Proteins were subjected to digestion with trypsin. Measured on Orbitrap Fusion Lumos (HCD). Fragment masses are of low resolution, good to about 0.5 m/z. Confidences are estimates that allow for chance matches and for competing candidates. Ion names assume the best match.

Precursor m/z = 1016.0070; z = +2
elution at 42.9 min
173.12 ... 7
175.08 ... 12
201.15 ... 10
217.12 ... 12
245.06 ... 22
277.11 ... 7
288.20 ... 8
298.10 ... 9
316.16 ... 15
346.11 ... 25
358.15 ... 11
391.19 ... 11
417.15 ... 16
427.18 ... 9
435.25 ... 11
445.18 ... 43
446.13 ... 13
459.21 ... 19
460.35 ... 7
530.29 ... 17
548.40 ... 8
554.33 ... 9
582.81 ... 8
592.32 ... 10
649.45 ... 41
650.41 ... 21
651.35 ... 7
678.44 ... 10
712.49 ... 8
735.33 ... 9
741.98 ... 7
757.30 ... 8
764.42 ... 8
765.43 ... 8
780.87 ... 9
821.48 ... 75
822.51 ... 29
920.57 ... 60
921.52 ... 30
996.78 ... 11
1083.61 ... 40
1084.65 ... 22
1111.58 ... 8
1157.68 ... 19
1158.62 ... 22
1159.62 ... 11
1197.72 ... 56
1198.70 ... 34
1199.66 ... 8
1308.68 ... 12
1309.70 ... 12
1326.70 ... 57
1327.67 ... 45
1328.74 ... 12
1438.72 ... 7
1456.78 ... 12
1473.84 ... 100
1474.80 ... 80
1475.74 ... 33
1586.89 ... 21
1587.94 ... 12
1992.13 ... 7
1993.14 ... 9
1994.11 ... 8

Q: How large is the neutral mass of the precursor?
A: The expression (m/z − 1.00728) × 2 evaluates to 2029.999 Da.

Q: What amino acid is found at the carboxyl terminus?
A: Arginine (R).

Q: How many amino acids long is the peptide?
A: Its length is 17 residues.

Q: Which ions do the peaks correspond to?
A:
175.08 → y1 +R
435.25 → y3 +FL
548.40 → y4 +L
649.45 → y5 +T
764.42 → y6 +D
821.48 → y7 +G
920.57 → y8 +V
1083.61 → y9 +Y
1197.72 → y10 +N
1326.70 → y11 +E
1473.84 → y12 +F
1586.89 → y13 +I
201.15 → b2 +VT
316.16 → b3 +D
445.18 → b4 +E
1111.58 → b9
1308.68 → y11-H2O
1309.70 → y11-NH3
1456.78 → y12-NH3
298.10 → b3-H2O
427.18 → b4-H2O
173.12 → a2
530.29 → a5
417.15 → a4 or y3-H2O
446.13 → b4 iso1
650.41 → y5 iso1
822.51 → y7 iso1
921.52 → y8 iso1
1084.65 → y9 iso1
1198.70 → y10 iso1
1327.67 → y11 iso1
1474.80 → y12 iso1
1587.94 → y13 iso1

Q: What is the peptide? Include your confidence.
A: VTDEIFENYVGDTLFLR - 99%

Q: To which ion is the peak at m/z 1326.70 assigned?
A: The annotation at m/z 1326.70 is y11, which stands for the last 11 residues (ENYVGDTLFLR), charge 1+.

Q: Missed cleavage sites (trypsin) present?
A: None present.

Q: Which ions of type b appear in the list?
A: b2, b3, b4 and b9.

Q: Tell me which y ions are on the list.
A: y1, y3, y4, y5, y6, y7, y8, y9, y10, y11, y12 and y13.